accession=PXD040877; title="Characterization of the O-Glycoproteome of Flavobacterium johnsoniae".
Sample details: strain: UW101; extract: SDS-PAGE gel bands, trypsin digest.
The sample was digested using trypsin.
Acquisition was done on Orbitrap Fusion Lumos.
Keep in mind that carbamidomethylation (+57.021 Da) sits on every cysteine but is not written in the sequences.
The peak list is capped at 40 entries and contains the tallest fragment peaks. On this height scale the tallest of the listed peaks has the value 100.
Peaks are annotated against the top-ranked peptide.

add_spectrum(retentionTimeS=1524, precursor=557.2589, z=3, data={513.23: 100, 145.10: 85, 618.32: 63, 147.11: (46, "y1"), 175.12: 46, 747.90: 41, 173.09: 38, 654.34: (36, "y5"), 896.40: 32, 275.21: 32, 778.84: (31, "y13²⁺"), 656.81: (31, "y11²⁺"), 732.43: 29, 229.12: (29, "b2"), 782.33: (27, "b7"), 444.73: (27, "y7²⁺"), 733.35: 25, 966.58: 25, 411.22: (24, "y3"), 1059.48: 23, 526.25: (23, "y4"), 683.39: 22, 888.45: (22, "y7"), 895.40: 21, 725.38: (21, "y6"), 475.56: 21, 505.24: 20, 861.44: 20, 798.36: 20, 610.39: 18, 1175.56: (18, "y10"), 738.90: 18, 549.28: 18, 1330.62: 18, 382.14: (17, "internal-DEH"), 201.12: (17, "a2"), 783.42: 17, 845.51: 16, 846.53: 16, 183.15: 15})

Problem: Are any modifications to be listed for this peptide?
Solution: The answer is no.

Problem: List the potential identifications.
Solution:
#1 IDEHTADYAKDYTK (confidence 0.99)
Looks chimeric with: KPISAIYYDGEKER, 3+, precursor 556.96. Ions: y1 175.12, b6 610.39, y5 618.32, y6 733.35, y7 896.40, y8 1059.48, y11 1330.62